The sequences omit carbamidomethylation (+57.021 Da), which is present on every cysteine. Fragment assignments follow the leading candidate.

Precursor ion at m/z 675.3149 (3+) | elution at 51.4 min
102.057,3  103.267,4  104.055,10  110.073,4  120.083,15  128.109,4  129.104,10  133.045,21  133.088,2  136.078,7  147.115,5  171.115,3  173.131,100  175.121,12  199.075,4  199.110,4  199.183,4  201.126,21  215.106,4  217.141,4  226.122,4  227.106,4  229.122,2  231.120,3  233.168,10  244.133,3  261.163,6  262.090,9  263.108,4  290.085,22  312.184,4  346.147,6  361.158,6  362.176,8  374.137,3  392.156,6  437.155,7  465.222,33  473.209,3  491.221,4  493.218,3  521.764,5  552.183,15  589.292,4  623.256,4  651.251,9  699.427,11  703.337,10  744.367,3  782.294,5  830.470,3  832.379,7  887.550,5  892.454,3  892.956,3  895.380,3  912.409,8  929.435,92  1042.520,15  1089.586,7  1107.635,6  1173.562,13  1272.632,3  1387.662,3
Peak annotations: 175.121 is y1 +R, 312.184 is y2 +H, 589.292 is y4 +NY, 703.337 is y5 +N, 832.379 is y6 +E, 929.435 is y7 +P, 465.222 is y7++, 1042.520 is y8 +L, 521.764 is y8++, 1173.562 is y9 +M, 1272.632 is y10 +V, 1387.662 is y11 +D, 912.409 is y14++ +CEF, 201.126 is b2 +SI, 361.158 is b3 +C, 173.131 is a2, 199.110 is int PE-CO, 215.106 is int DV, 227.106 is int PE, 231.120 is int VM, 262.090 is int CE-CO, 263.108 is int FD, 290.085 is int CE, 346.147 is int DVM, 362.176 is int FDV, 437.155 is int CEF, 491.221 is int EFDV, 493.218 is int FDVM, 552.183 is int CEFD, 102.057 is E immonium, 104.055 is M immonium, 110.073 is H immonium, 120.083 is F immonium, 133.045 is C(cam) immonium, 136.078 is Y immonium
Ranking:
* SICEFDVMLPENNYHR - almost certain
Modifications: only the fixed ones
Monoisotopic mass: 2022.8928 Da
Bonds covered: 12 of 15
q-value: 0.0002
Observed mass: 2022.923 Da

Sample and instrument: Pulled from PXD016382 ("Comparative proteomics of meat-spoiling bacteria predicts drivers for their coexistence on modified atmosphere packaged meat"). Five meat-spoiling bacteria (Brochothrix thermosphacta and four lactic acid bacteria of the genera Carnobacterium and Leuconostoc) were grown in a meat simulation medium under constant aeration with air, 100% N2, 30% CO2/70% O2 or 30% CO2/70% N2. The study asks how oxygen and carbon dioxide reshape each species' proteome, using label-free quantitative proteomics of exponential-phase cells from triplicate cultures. Sample conditions: material: bacterial cells; medium: meat simulation medium; time: exponential growth phase. Protease used: trypsin. Spectra were recorded on Q Exactive HF-X using HCD fragmentation.